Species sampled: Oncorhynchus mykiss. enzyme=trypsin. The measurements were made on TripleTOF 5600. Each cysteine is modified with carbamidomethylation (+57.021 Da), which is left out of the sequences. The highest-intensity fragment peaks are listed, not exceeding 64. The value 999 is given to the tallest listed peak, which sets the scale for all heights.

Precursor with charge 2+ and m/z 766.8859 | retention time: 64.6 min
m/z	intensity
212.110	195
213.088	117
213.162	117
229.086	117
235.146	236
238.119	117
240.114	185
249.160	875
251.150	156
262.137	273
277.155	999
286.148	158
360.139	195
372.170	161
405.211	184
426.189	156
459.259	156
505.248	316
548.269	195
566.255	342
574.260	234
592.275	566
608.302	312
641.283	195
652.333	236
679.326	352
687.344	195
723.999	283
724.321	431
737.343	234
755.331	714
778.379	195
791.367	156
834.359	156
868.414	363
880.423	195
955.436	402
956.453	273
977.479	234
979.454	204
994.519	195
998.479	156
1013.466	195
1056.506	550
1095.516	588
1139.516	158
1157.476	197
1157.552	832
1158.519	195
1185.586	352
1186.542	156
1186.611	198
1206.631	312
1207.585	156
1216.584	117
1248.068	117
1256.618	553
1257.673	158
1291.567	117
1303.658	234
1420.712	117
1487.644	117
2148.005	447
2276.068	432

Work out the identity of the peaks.
y2 262.137, y4 505.248, y5 592.275, y6 755.331, y7 868.414, y8 955.436, y9 1056.506, y10 1157.552, y11 1256.618, b2 277.155, y5-H2O 574.260, y10-H2O 1139.516, b4-H2O 459.259, a2 249.160

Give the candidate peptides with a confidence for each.
#1 LYVTTSLYSGWDK, 99%

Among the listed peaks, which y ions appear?
y2, y4, y5, y6, y7, y8, y9, y10 and y11.

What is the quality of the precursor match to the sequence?
Compared with the calculated m/z (766.8852), the error amounts to +0.9 ppm.

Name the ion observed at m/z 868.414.
m/z 868.414 = y7; the last 7 residues (LYSGWDK), charge 1+.

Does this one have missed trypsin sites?
No site was missed.